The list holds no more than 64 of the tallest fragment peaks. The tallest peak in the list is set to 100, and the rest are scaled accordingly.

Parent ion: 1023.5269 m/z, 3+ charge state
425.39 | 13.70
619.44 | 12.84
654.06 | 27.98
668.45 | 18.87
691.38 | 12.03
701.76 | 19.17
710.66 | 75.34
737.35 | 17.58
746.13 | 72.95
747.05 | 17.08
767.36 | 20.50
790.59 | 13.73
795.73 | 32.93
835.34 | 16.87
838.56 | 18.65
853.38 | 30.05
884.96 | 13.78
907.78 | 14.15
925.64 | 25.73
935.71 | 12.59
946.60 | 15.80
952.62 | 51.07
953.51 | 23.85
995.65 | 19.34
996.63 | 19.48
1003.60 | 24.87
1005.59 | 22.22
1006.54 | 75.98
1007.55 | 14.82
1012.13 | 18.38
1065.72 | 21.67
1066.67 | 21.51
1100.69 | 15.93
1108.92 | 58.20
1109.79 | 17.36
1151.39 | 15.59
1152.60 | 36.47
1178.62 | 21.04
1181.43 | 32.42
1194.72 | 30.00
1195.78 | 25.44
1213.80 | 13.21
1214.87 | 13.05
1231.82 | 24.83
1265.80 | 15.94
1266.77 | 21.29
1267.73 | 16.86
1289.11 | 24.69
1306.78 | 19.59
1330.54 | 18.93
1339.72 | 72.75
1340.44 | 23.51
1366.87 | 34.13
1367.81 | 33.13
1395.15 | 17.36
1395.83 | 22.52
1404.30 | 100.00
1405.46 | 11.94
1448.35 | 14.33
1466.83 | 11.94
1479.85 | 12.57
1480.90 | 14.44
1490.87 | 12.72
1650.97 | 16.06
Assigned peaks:
425.39  y3 +HLR
668.45  y5 +NE
838.56  y7 +AV
952.62  y8 +N
1065.72  y9 +I
1194.72  y10 +E
1265.80  y11 +A
1366.87  y12 +T
1479.85  y13 +L
995.65  y18++
1108.92  y20++ +PE
1152.60  y21++ +S
1289.11  y24++ +DTG
853.38  b8
1178.62  b11 +PEV
1306.78  b12 +Q
654.06  b12++
710.66  b13++ +I
1490.87  b14 +A
746.13  b14++
795.73  b15++ +V
691.38  b6-H2O
953.51  y8 M+1
1195.78  y10 M+1
1367.81  y12 M+1
1480.90  y13 M+1
Call: [+26.0157]-VHETDTGSPEVQIAVLTAEINAVNEHLR
ID confidence: medium, 75%
Alternatives: another sequence or form (very low, 25%)

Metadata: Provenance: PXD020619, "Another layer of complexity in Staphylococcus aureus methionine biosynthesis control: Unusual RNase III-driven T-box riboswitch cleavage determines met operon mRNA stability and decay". The biological material was derived from Staphylococcus aureus subsp. aureus str. Newman. Proteins were proteolysed with trypsin. Low-resolution MS/MS; allow 0.5 m/z on fragment masses.